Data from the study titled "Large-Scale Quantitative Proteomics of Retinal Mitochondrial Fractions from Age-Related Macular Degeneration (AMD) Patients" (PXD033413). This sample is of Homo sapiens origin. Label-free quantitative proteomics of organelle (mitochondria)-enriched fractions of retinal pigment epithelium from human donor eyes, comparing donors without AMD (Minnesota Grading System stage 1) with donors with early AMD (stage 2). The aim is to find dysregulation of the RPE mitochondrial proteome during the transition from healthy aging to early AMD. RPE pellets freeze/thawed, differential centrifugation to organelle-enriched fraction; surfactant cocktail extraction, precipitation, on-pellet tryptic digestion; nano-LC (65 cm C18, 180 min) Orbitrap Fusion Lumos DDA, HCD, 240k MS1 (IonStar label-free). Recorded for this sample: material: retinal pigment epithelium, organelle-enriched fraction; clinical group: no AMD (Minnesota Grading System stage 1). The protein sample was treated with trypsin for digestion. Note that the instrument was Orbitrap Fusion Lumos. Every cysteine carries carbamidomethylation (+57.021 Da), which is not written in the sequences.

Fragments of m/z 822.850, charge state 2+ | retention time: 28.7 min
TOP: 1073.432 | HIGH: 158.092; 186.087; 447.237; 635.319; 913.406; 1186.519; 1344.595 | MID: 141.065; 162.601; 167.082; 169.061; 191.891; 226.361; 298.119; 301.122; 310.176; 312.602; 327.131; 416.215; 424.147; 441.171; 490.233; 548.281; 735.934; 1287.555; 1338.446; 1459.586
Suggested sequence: NADGTICYDSTHYK
Estimated confidence: 0.99
Modified residues: only the fixed ones
Theoretical neutral mass: 1643.6886 Da
Intensity explained: 69%
Cleavages seen: 10 of 13
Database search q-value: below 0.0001
Neutral mass: 1643.685 Da
Residues whose order the peaks leave open: N1-A2, Y8-D9, Y13-K14
Matched peaks: 310.176 y2, 447.237 y3, 548.281 y4, 635.319 y5, 913.406 y7, 1073.432 y8, 1186.519 y9, 1287.555 y10, 1344.595 y11, 186.087 b2, 169.061 b2-NH3, 441.171 b5-H2O, 158.092 a2